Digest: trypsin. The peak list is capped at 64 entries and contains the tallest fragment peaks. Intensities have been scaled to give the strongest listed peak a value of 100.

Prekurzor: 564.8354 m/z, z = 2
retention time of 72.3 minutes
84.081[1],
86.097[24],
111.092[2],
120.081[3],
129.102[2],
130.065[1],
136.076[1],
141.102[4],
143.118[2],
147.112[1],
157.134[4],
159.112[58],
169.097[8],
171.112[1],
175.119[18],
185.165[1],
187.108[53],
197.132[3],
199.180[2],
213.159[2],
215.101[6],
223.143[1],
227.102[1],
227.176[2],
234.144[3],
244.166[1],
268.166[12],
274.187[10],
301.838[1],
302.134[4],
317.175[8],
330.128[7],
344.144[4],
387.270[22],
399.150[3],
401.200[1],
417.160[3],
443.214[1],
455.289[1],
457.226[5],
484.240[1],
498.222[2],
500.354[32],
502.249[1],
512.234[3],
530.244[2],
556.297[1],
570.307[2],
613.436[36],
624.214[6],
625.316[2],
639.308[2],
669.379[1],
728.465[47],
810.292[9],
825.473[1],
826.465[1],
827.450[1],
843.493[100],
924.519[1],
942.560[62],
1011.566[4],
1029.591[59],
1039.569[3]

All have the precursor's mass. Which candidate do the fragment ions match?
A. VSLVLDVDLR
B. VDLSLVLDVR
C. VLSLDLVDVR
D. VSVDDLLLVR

Answer: D

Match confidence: 99%
Fragment annotation: {"y7": 843.493, "y8": 942.560, "y9": 1029.591, "a2": 159.112, "b2": 187.108, "y6": 728.465, "y5": 613.436, "y4": 500.354, "imm(L/I)": 86.097, "y3": 387.270, "y1": 175.119, "b3-18": 268.166, "y2": 274.187, "b2-18": 169.097, "internal VDD": 330.128, "internal VD": 215.101, "internal DDLL": 457.226, "internal DDL": 344.144, "internal SVD": 302.134, "internal SVDD": 417.160, "internal LL": 227.176, "internal LL-28": 199.180, "internal LV": 213.159, "b5-18": 498.222, "b4": 401.200, "internal LV-28": 185.165, "y7-17": 826.465, "internal VDDL": 443.214}